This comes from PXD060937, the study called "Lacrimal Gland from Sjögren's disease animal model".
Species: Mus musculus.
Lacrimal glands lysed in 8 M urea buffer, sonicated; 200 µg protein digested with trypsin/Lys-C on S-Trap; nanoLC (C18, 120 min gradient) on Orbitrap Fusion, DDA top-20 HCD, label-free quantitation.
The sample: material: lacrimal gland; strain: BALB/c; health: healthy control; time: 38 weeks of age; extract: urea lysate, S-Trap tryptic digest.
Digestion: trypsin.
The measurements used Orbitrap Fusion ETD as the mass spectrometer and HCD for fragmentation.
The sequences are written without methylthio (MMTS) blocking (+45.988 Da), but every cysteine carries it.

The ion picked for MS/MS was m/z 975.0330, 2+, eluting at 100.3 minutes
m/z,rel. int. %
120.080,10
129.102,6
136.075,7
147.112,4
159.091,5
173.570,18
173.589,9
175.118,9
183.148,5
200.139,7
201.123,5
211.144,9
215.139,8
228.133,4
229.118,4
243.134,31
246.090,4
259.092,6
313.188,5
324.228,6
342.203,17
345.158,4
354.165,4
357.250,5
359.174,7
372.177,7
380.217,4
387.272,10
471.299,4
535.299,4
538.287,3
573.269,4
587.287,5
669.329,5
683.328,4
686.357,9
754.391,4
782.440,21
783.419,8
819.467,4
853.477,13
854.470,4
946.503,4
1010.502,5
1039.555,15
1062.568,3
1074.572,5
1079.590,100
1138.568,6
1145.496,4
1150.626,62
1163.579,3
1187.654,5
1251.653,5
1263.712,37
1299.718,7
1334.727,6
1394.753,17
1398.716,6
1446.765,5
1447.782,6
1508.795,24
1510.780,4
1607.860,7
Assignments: 175.118 is y(1) +R, 387.272 is y(3) +IV, 819.467 is y(7), 1079.590 is y(9) +PY, 1150.626 is y(10) +A, 1263.712 is y(11) +L, 1394.753 is y(12) +M, 1508.795 is y(13) +N, 1607.860 is y(14) +V, 243.134 is b(2) +IE, 342.203 is b(3) +V, 686.357 is b(6) +VNM, 1062.568 is y(9)-NH3, 538.287 is b(5)-NH3, 669.329 is b(6)-NH3, 215.139 is a(2), 201.123 is int EV-CO, 229.118 is int EV, 246.090 is int NM, 313.188 is int VVN, 345.158 is int VNM, 359.174 is int NML, 120.080 is immonium F, 136.075 is immonium Y
Suggested sequence: IEVVNMLAPYAVFDIVR (confidence 99%)
Intensity explained: 61% | Cleavages seen: 10 of 16 | Protein: Erlin-1 (Erlin1, Q91X78) | Taxon: Mus musculus | Neutral mass: 1948.051 Da | Order not shown by the fragments: I1-E2, P9-Y10, A11-D14, I15-V16